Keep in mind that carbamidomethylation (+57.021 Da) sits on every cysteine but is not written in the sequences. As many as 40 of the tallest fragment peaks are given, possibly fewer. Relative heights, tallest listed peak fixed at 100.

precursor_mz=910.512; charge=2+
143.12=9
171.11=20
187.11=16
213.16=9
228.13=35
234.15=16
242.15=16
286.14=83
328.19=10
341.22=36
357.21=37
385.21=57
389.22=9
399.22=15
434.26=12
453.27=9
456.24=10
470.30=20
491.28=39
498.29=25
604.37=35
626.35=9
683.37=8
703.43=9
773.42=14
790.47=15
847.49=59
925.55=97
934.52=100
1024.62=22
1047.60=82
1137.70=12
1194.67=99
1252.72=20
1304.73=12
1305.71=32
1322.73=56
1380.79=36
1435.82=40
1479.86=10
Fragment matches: 234.15 y2, 434.26 y4, 491.28 y5, 604.37 y6, 703.43 y7, 790.47 y8, 847.49 y9, 934.52 y10, 1047.60 y11, 1194.67 y12, 1322.73 y13, 1435.82 y14, 171.11 b2, 286.14 b3, 385.21 b4, 498.29 b5, 626.35 b6, 773.42 b7, 1304.73 y13-H2O, 1305.71 y13-NH3, 143.12 a2, 357.21 a4, 470.30 a5, 187.11 internal-SV, 213.16 internal-VL, 242.15 internal-LQ, 328.19 internal-LDV, 341.22 internal-VLQ, 389.22 internal-LQF, 456.24 internal-DVLQ
Sequence: GLDVLQFLSGSVLGSLSK
Match confidence: 0.99
Mods: none; Formula: C82H138N20O26; Matched intensity: 79%; Bond coverage: 14 of 17; Source protein: ATP-dependent 6-phosphofructokinase 2 (pfkA2, Q55988); Location: 74-91; Protein's organism: Synechocystis sp.

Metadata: Sample source (organism): Synechocystis sp. PCC 6803 substr. GT-I. Recorded for this sample: strain: PCC 6803 substrain GT-I; material: cells; medium: BG-11; setting: turbidostat photobioreactor, artificial day-night light regime, 7% CO2. Enzyme used for proteolysis: trypsin. Mass spectrometer Q Exactive HF, fragmentation HCD.